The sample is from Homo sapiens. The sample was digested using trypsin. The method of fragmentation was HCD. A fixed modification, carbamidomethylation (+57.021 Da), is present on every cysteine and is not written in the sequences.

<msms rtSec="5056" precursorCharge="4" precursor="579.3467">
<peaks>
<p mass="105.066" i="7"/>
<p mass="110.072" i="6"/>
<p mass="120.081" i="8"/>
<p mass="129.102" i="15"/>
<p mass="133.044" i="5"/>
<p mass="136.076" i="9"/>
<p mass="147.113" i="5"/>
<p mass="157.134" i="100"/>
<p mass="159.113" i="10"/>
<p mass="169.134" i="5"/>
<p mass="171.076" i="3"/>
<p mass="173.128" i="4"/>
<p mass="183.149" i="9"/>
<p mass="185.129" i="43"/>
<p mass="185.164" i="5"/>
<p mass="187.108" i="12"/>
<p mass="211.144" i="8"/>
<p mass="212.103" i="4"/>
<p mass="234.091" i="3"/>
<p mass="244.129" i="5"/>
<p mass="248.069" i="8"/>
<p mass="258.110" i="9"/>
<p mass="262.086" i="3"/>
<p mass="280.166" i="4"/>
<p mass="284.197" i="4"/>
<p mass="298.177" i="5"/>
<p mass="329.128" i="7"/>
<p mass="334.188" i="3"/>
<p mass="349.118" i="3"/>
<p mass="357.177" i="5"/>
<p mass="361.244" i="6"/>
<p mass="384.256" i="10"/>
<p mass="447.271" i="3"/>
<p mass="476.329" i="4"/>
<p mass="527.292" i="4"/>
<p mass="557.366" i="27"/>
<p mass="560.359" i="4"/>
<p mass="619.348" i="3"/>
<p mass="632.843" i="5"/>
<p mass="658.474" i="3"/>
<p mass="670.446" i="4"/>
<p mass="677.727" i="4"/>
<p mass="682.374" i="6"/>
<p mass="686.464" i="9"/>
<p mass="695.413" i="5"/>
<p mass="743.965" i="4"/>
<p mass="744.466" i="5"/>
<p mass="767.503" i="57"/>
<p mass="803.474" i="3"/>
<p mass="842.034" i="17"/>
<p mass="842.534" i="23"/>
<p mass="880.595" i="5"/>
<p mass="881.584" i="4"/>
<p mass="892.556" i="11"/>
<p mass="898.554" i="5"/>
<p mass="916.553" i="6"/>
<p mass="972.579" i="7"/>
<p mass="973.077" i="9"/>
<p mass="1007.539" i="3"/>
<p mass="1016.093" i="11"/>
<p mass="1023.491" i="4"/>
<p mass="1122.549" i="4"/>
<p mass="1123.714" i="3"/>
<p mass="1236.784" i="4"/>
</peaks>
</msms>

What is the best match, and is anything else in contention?
AIVSCTPVHLIDKLPLPVTIK (prob. 99%)

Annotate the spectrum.
- 110.07: immonium H
- 129.10: y1-H2O
- 133.04: immonium C(cam)
- 147.11: y1
- 157.13: a2
- 159.11: int(VS-CO)
- 183.15: int(LP-CO)
- 185.13: b2
- 187.11: int(VS)
- 211.14: int(LP)
- 234.09: int(CT-CO)
- 244.13: int(DK)
- 248.07: int(SC)
- 262.09: int(CT)
- 280.17: int(TPV-H2O)
- 284.20: b3
- 298.18: int(TPV)
- 334.19: int(PVH)
- 349.12: int(SCT)
- 361.24: y3
- 384.26: y7²⁺
- 447.27: int(PVHL)
- 557.37: y5
- 560.36: int(PVHLI)
- 670.45: y6
- 677.73: y18³⁺
- 743.97: y13²⁺
- 744.47: y13²⁺+i
- 767.50: y7
- 842.03: y15²⁺
- 842.53: y15²⁺+i
- 880.60: y8
- 892.56: y16²⁺
- 972.58: y17²⁺
- 973.08: y17²⁺+i
- 1016.09: y18²⁺
- 1123.71: y10
- 1236.78: y11

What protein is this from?
Ras-related protein Rab-40C (RAB40C, Q96S21), residues 199 to 219.

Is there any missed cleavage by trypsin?
The number of missed sites is 1: after K13.

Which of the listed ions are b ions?
b2 and b3.